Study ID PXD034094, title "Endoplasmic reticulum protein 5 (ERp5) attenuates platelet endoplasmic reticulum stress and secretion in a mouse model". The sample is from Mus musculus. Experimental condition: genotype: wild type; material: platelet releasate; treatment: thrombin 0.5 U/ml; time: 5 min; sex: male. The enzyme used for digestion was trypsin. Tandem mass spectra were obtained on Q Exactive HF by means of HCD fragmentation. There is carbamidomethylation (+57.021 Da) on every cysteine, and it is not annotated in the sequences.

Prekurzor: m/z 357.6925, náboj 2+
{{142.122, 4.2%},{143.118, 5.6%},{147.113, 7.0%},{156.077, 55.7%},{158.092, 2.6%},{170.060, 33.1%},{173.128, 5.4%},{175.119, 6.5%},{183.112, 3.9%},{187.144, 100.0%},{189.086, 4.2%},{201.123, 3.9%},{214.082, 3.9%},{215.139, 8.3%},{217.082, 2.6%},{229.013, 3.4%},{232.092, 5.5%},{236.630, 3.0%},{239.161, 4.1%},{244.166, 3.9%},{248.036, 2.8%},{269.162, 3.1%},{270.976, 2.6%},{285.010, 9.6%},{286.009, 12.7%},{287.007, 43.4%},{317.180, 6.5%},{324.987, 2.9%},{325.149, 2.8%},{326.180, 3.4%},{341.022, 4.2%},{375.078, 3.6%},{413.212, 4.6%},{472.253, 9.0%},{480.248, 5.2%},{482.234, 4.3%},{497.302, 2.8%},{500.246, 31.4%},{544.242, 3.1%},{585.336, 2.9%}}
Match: TISSGIH, probability 98%
PTMs: none | Elemental formula: C30H51N9O11 | Theoretical neutral mass: 713.3708 Da | Error: -0.5 ppm | Bond coverage: 5 of 6 | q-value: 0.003 | Precursor neutral mass: 713.370 Da | Termini: one end was not made by the enzyme | Order taken from the database: T1-I2
Fragment annotation: {"y1": 156.077, "y2": 269.162, "y3": 326.180, "y4": 413.212, "y5": 500.246, "b2": 215.139, "y5-H2O": 482.234, "a2": 187.144, "internal IS-CO": 173.128, "internal IS-H2O": 183.112, "internal IS": 201.123, "internal SSG-H2O": 214.082, "internal SSG": 232.092}